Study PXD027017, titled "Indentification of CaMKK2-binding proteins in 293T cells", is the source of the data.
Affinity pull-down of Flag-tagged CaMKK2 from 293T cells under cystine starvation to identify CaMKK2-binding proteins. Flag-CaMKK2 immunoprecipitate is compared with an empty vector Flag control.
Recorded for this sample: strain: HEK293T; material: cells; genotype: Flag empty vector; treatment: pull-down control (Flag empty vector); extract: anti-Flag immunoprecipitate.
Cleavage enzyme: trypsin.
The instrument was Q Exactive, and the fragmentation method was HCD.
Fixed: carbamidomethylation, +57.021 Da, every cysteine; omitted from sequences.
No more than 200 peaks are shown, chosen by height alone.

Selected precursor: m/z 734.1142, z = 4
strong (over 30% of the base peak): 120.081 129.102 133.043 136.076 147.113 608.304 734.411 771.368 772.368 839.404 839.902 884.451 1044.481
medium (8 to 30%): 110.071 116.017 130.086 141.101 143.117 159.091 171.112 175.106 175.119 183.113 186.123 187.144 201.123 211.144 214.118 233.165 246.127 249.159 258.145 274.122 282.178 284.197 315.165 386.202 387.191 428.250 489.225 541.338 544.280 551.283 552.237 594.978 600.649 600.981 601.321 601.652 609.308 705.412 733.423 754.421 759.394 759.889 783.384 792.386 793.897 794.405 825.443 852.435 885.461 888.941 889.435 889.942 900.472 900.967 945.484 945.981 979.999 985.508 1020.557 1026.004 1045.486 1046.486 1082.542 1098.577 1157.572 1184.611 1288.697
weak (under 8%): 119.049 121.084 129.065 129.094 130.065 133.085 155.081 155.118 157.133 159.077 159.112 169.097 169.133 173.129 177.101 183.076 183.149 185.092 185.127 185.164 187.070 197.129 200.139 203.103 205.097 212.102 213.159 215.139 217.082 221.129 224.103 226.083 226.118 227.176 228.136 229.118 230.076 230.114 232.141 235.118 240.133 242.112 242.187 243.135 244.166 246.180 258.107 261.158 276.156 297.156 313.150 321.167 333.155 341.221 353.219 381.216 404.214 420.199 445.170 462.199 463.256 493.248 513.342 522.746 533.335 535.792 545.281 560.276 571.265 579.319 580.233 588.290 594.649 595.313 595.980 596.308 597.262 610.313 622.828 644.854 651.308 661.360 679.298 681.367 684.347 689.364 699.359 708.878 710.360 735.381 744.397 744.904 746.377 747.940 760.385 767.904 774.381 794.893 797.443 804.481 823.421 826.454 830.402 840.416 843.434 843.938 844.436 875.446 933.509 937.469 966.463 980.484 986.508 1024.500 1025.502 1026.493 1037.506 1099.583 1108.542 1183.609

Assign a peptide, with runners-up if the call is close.
- GKEILTDNNIPHGQCVICLYGFQEK (prob. 0.99)

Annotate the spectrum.
147.113 y1 +K | 276.156 y2 +E | 404.214 y3 +Q | 551.283 y4 +F | 608.304 y5 +G | 771.368 y6 +Y | 884.451 y7 +L | 1044.481 y8 +C | 522.746 y8++ | 1157.572 y9 +I | 186.123 b2 +GK | 315.165 b3 +E | 428.250 b4 +I | 541.338 b5 +L | 493.248 b9++ | 1098.577 b10 +I | 759.394 b14++ | 839.404 b15++ +C | 888.941 b16++ +V | 945.484 b17++ +I | 129.102 y1-H2O | 130.086 y1-NH3 | 258.145 y2-H2O | 386.202 y3-H2O | 387.191 y3-NH3 | 966.463 y16-NH3++ | 169.097 b2-NH3 | 297.156 b3-H2O | 830.402 b15-H2O++ | 513.342 a5 | 177.101 GF-CO internal | 183.149 IP-CO internal | 185.164 VI-CO internal | 187.144 LT-CO internal | 197.129 LT-H2O internal | 200.139 NI-CO internal | 205.097 GF internal | 211.144 IP internal | 213.159 VI internal | 215.139 LT internal | 217.082 TD internal | 227.176 IL internal | 228.136 NI internal | 230.076 DN internal | 230.114 QE-CO internal | 235.118 PH internal | 243.135 EI internal | 246.127 IC-CO internal | 258.107 QE internal | 274.122 IC internal | 333.155 GFQ internal | 420.199 PHGQ internal | 445.170 TDNN internal | 462.199 GFQE internal | 580.233 PHGQC internal | 679.298 PHGQCV internal | 110.071 imm. H | 120.081 imm. F | 133.043 imm. C(cam) | 136.076 imm. Y | 121.084 imm. F isotope | 609.308 y5 isotope | 610.313 y5 2nd isotope | 772.368 y6 isotope | 839.902 b15++ isotope | 885.461 y7 isotope | 889.435 b16++ isotope | 889.942 b16++ 2nd isotope | 945.981 b17++ isotope | 1045.486 y8 isotope | 1046.486 y8 2nd isotope | 1099.583 b10 isotope

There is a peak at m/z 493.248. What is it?
m/z 493.248: b9++, the first 9 residues (GKEILTDNN), charge 2+.

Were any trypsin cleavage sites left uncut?
1, namely after K2.

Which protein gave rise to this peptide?
E3 ubiquitin-protein ligase RNF25 (RNF25, Q96BH1), residues 121 to 145.

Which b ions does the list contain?
b2, b3, b4, b5, b9, b10, b14, b15, b16 and b17.